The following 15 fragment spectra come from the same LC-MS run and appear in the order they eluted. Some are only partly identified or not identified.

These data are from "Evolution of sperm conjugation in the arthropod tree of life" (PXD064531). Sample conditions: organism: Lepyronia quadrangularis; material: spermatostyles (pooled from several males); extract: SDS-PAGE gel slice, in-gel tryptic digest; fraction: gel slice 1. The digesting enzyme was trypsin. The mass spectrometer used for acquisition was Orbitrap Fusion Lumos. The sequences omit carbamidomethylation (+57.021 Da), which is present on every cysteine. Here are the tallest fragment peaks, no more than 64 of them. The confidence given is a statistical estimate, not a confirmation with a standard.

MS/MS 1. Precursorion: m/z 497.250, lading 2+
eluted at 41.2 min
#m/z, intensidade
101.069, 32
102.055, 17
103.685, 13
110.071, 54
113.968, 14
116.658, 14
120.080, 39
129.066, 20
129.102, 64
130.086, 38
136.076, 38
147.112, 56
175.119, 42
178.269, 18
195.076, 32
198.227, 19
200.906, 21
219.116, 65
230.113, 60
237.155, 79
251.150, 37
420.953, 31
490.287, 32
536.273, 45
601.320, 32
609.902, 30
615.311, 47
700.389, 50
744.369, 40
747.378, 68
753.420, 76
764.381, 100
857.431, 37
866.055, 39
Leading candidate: no peptide assigned

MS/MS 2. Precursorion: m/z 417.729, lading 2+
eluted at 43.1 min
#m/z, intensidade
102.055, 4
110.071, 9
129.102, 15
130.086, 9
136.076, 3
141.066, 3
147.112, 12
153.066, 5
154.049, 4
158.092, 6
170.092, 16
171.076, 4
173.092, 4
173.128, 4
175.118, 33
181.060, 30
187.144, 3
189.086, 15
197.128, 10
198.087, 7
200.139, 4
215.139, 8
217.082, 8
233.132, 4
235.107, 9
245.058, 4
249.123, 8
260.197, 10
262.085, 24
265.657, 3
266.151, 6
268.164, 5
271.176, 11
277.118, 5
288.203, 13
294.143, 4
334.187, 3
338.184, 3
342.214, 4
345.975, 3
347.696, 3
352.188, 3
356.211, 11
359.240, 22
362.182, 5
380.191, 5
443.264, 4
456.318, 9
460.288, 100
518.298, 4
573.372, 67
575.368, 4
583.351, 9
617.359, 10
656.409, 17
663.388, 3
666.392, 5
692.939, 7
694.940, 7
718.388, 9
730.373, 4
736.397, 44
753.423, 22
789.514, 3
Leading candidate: NM(ox)ITALR
ID confidence: 98%
Bonds covered: 5 of 6 | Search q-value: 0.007 | Source protein: Uncharacterized protein (g.22145, A0A1B6GCI3) | Protein positions: 1546-1552
Identified fragments: 175.118 -> y1; 288.203 -> y2; 359.240 -> y3; 460.288 -> y4; 573.372 -> y5; 262.085 -> b2; 158.092 -> y1-NH3; 271.176 -> y2-NH3; 342.214 -> y3-NH3; 443.264 -> y4-NH3; 656.409 -> y6-CH4SO; 198.087 -> b2-CH4SO; 245.058 -> b2-NH3; 173.092 -> internal TA; 187.144 -> internal IT-CO; 197.128 -> internal IT-H2O; 215.139 -> internal IT

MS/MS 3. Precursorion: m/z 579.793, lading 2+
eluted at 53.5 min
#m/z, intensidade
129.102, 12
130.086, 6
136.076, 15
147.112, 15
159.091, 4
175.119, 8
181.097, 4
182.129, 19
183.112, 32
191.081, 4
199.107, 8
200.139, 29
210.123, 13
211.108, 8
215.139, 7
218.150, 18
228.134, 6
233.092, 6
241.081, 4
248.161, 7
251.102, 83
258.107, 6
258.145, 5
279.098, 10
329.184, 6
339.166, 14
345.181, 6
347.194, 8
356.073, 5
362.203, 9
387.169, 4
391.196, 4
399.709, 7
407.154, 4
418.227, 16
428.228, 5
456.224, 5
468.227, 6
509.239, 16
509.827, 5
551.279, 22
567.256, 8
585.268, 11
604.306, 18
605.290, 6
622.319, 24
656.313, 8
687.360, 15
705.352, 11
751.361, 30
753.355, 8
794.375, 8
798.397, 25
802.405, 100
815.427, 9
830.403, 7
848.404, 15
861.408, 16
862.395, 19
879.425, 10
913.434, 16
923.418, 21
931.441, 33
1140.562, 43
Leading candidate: QVEPTWAEAK
ID confidence: 99%
Bonds covered: 8 of 9 | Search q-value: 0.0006 | Source protein: AAA+ ATPase domain-containing protein (g.17848, A0A1B6FB23) | Protein positions: 791-800
Identified fragments: 147.112 -> y1; 218.150 -> y2; 347.194 -> y3; 418.227 -> y4; 604.306 -> y5; 705.352 -> y6; 802.405 -> y7; 931.441 -> y8; 228.134 -> b2; 129.102 -> y1-H2O; 130.086 -> y1-NH3; 913.434 -> y8-H2O; 210.123 -> b2-H2O; 211.108 -> b2-NH3; 339.166 -> b3-H2O; 794.375 -> b7-H2O; 923.418 -> b8-H2O; 200.139 -> a2; 329.184 -> a3; 456.224 -> internal PTWA; 585.268 -> internal PTWAE; 159.091 -> W immonium
Likely interfering peptide: DYQELM(ox)NTK [z=2] - 248.161 -> y2; 279.098 -> b2; 362.203 -> y3; 407.154 -> b3; 509.239 -> y4; 622.319 -> y5; 751.361 -> y6; 879.425 -> y7

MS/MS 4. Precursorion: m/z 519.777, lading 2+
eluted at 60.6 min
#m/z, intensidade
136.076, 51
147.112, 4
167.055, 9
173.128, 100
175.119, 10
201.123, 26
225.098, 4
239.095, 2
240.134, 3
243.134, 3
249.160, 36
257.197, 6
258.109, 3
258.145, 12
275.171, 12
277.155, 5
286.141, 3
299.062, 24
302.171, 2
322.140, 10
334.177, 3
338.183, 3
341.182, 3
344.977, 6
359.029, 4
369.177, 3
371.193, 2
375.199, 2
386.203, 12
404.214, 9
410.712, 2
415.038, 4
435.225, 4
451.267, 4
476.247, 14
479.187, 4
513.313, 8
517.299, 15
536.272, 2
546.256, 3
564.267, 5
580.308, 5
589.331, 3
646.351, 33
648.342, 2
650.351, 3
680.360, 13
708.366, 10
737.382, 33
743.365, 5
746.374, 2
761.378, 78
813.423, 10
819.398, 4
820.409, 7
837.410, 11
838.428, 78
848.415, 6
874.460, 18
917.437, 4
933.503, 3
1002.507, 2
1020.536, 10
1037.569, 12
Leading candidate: SLTGYLEQK
ID confidence: 99%
Bonds covered: 7 of 8 | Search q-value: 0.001
Identified fragments: 147.112 -> y1; 275.171 -> y2; 404.214 -> y3; 517.299 -> y4; 680.360 -> y5; 737.382 -> y6; 838.428 -> y7; 201.123 -> b2; 302.171 -> b3; 258.145 -> y2-NH3; 386.203 -> y3-H2O; 410.712 -> y7-H2O++; 933.503 -> y8-H2O; 341.182 -> b4-H2O; 746.374 -> b7-H2O; 173.128 -> a2; 243.134 -> internal LE; 258.109 -> internal EQ; 322.140 -> internal TGY; 334.177 -> internal GYL; 371.193 -> internal LEQ; 435.225 -> internal LTGY; 136.076 -> Y immonium
Likely interfering peptide: YLDGLTAER [z=2] - 175.119 -> y1; 277.155 -> b2; 375.199 -> y3; 476.247 -> y4; 589.331 -> y5; 646.351 -> y6; 761.378 -> y7; 874.460 -> y8

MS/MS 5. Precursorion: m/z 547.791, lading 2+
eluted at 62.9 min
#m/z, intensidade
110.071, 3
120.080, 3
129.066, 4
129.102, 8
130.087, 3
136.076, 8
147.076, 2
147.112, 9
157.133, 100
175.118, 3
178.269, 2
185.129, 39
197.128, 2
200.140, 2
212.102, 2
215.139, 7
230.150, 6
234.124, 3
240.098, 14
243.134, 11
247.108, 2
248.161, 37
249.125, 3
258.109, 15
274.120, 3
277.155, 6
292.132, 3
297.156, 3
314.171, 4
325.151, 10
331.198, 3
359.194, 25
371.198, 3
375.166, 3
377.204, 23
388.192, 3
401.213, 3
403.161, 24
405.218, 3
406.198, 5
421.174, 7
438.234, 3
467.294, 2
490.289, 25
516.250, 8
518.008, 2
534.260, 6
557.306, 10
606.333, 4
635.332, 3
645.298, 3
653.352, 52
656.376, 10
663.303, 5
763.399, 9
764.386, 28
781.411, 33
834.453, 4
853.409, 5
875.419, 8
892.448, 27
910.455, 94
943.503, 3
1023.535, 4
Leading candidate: ALEQYLETK
ID confidence: 99%
Bonds covered: 8 of 8 | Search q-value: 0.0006 | Source protein: Dynein heavy chain linker domain-containing protein (g.11124, A0A1B6GI93) | Protein positions: 872-880
Identified fragments: 147.112 -> y1; 248.161 -> y2; 377.204 -> y3; 490.289 -> y4; 653.352 -> y5; 781.411 -> y6; 910.455 -> y7; 1023.535 -> y8; 185.129 -> b2; 314.171 -> b3; 129.102 -> y1-H2O; 130.087 -> y1-NH3; 230.150 -> y2-H2O; 359.194 -> y3-H2O; 763.399 -> y6-H2O; 764.386 -> y6-NH3; 892.448 -> y7-H2O; 157.133 -> a2; 215.139 -> internal LE-CO; 240.098 -> internal EQ-H2O; 243.134 -> internal LE; 258.109 -> internal EQ; 277.155 -> internal YL; 292.132 -> internal QY; 403.161 -> internal EQY-H2O; 406.198 -> internal YLE; 421.174 -> internal EQY; 534.260 -> internal LEQY; 136.076 -> Y immonium

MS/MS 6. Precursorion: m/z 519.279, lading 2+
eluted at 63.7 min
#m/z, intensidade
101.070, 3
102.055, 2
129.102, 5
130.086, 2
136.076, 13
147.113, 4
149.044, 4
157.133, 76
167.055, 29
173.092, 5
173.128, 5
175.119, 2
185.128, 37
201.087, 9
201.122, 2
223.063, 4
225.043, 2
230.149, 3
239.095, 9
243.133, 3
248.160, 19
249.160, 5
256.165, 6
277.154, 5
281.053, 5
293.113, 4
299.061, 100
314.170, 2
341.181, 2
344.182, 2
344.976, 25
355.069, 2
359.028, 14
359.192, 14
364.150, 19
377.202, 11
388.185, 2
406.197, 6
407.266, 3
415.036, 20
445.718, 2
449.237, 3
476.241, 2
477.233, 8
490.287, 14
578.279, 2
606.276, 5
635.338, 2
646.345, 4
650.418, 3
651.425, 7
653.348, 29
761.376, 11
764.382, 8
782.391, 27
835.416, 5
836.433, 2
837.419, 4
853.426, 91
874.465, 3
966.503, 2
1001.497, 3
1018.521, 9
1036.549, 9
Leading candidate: ALAEYLETK
ID confidence: 99%
Bonds covered: 8 of 8 | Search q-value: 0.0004 | Source protein: Uncharacterized protein (g.22145, A0A1B6GCI3) | Protein positions: 1770-1778
Identified fragments: 147.113 -> y1; 248.160 -> y2; 377.202 -> y3; 490.287 -> y4; 653.348 -> y5; 782.391 -> y6; 853.426 -> y7; 966.503 -> y8; 185.128 -> b2; 256.165 -> b3; 129.102 -> y1-H2O; 130.086 -> y1-NH3; 230.149 -> y2-H2O; 359.192 -> y3-H2O; 635.338 -> y5-H2O; 764.382 -> y6-H2O; 835.416 -> y7-H2O; 157.133 -> a2; 173.092 -> internal AE-CO; 201.087 -> internal AE; 243.133 -> internal LE; 249.160 -> internal YL-CO; 277.154 -> internal YL; 293.113 -> internal EY; 314.170 -> internal LAE; 344.182 -> internal LET; 364.150 -> internal AEY; 388.185 -> internal EYL-H2O; 406.197 -> internal EYL; 477.233 -> internal LAEY; 102.055 -> E immonium; 136.076 -> Y immonium

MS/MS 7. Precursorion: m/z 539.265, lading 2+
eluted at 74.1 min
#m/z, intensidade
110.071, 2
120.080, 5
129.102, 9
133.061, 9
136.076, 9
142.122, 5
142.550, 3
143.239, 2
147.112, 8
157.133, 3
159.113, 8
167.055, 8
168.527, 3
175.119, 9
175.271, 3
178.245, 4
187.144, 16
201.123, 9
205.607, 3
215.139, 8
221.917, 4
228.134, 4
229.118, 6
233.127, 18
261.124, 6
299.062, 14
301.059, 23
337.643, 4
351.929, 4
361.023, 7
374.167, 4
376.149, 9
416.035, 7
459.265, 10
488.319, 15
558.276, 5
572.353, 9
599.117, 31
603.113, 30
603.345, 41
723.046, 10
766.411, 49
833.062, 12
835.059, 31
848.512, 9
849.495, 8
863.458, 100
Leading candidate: unknown

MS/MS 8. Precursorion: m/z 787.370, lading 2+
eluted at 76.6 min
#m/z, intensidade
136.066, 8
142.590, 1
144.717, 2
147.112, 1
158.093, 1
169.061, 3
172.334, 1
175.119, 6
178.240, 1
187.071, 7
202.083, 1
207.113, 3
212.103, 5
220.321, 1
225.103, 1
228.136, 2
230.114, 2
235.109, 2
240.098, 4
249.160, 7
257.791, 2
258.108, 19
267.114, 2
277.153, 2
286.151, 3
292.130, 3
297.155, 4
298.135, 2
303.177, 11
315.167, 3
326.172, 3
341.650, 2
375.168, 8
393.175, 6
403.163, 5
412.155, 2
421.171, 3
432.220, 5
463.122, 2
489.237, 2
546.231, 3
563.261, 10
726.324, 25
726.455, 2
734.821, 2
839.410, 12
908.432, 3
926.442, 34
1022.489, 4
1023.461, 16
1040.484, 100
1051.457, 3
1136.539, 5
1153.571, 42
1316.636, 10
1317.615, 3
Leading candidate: none found

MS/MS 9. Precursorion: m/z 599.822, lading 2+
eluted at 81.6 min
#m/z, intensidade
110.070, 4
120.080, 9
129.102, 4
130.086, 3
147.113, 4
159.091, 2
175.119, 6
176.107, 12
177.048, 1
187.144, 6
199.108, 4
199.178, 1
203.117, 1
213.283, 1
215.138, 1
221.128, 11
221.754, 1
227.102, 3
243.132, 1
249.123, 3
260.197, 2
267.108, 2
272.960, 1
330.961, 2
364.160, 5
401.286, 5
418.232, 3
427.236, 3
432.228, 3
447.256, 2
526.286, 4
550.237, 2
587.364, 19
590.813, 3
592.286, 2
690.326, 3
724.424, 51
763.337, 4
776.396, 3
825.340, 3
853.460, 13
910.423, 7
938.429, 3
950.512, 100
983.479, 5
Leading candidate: FTPEHWILR
ID confidence: 98%
Bonds covered: 7 of 8 | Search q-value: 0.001
Identified fragments: 175.119 -> y1; 401.286 -> y3; 587.364 -> y4; 724.424 -> y5; 853.460 -> y6; 427.236 -> y6++; 950.512 -> y7; 526.286 -> y8++; 249.123 -> b2; 418.232 -> y6-H2O++; 221.128 -> a2; 590.813 -> precursor-H2O++; 199.108 -> internal TP; 227.102 -> internal PE; 267.108 -> internal EH; 364.160 -> internal PEH; 550.237 -> internal PEHW; 110.070 -> H immonium; 120.080 -> F immonium; 159.091 -> W immonium

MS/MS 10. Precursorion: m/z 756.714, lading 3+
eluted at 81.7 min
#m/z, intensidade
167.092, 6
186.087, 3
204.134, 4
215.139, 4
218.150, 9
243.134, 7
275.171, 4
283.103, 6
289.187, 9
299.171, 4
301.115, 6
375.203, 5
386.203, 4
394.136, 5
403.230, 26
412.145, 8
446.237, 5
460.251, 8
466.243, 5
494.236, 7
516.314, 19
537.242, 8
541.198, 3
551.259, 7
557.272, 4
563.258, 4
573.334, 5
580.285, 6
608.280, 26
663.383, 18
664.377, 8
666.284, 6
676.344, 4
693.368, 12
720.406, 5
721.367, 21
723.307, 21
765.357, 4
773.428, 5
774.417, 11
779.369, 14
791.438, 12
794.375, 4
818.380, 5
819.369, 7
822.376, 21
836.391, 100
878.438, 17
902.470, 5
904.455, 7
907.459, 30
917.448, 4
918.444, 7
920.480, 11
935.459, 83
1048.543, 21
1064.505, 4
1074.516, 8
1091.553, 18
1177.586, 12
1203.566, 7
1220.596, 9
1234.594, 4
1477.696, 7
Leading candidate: (pyro)-QAFGLYLQCVLGRM(ox)SGQRGK
ID confidence: 25%
Identified fragments: 204.134 -> y2; 779.369 -> y7; 904.455 -> b8; 1064.505 -> b9; 918.444 -> y8-NH3

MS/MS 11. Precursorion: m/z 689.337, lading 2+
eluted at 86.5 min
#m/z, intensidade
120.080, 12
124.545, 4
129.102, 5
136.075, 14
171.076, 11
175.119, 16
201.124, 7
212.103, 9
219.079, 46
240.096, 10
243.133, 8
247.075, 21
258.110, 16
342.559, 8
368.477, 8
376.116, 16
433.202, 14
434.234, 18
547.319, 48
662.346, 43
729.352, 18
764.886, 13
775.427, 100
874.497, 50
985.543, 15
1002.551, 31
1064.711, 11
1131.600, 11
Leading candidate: DMEQVLDLSATR
ID confidence: 99%
Bonds covered: 8 of 11 | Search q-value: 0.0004 | Source protein: Dynein heavy chain tail domain-containing protein (g.50040, A0A1B6ES06) | Protein positions: 256-267
Identified fragments: 175.119 -> y1; 434.234 -> y4; 547.319 -> y5; 662.346 -> y6; 775.427 -> y7; 874.497 -> y8; 1002.551 -> y9; 1131.600 -> y10; 247.075 -> b2; 376.116 -> b3; 985.543 -> y9-NH3; 219.079 -> a2; 201.124 -> internal LS; 240.096 -> internal EQ-H2O; 258.110 -> internal EQ

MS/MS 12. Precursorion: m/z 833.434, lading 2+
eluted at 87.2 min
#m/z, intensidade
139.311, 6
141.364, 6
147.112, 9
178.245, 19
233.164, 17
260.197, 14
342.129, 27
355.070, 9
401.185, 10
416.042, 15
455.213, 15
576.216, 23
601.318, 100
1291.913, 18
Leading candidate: no reliable match

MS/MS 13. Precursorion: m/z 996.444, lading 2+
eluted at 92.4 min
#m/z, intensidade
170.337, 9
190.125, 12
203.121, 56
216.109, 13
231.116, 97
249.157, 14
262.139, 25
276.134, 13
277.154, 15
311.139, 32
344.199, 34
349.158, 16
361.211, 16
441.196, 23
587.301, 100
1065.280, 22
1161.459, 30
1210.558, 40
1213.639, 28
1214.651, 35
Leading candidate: VMIYFLDDM(ox)NM(ox)PEVDK
ID confidence: 90%
Bonds covered: 5 of 15 | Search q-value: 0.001 | Source protein: Uncharacterized protein (g.22145, A0A1B6GCI3) | Protein positions: 2718-2733
Identified fragments: 262.139 -> y2; 361.211 -> y3; 587.301 -> y5; 231.116 -> b2; 344.199 -> b3; 203.121 -> a2; 249.157 -> internal IY-CO; 277.154 -> internal IY; 311.139 -> internal YF; 441.196 -> internal PEVD

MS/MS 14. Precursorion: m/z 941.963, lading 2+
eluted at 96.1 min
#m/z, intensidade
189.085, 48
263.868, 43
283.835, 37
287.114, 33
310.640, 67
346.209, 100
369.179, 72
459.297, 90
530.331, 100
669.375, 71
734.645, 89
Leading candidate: TSIDAFDNFDNIALAQK
ID confidence: 90%
Bonds covered: 4 of 16 | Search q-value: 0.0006 | Source protein: Clathrin heavy chain (g.39395, A0A1B6FIJ1) | Protein positions: 1492-1508
Identified fragments: 346.209 -> y3; 459.297 -> y4; 530.331 -> y5; 189.085 -> b2

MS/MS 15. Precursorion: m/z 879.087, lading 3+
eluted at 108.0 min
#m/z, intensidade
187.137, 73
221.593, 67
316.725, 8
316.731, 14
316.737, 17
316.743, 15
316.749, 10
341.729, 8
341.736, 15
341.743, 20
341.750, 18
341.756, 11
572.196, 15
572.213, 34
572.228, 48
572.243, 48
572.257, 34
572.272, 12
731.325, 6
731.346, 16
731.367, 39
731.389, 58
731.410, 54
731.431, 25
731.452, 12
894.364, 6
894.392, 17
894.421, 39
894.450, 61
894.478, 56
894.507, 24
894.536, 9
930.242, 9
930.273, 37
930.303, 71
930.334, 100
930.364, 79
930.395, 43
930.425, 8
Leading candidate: WNHVEDLDSFFTHIYRYHQK
ID confidence: 50%
Identified fragments: 731.389 -> y5; 894.450 -> y6; 894.421 -> b7